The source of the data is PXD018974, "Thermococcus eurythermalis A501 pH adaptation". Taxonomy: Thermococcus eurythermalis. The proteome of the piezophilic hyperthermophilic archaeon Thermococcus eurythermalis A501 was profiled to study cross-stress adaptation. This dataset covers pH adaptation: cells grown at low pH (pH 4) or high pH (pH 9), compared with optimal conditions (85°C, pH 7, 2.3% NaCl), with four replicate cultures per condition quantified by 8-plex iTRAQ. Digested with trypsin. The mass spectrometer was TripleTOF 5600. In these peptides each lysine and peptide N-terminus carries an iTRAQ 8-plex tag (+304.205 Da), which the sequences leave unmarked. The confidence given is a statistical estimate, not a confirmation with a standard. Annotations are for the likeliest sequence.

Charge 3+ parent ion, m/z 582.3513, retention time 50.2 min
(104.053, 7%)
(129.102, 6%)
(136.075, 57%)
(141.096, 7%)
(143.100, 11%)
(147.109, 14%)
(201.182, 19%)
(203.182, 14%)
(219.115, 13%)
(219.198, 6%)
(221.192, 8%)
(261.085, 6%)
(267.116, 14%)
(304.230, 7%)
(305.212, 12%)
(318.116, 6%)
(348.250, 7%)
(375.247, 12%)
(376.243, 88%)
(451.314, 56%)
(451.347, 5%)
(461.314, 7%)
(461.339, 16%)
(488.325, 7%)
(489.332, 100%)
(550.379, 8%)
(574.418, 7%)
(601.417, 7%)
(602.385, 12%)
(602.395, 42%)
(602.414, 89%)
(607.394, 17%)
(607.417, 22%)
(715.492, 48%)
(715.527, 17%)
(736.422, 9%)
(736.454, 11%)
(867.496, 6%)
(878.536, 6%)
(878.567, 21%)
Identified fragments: 451.31 y1, 550.38 y2, 607.42 y3, 736.45 y4, 867.50 y5, 376.24 b1, 489.33 b2, 602.41 b3, 715.49 b4, 878.57 b5, 348.25 a1, 461.34 a2, 574.42 a3, 261.09 int(ME), 318.12 int(MEG), 104.05 imm. M, 136.08 imm. Y, 305.21 cleaved tag
Rank 1: AILIYMEGVK (99%)
Molecular formula: C67[13C]14H137N17[15N]2O20S
Mass error: -5.6 ppm
Intensity explained: 68%
Cleavages seen: 9 of 9
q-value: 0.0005
Source protein: acetate--CoA ligase (ADP-forming) (TEU_10115, A0A097QW02)
Organism: Thermococcus eurythermalis
Precursor neutral mass: 1744.032 Da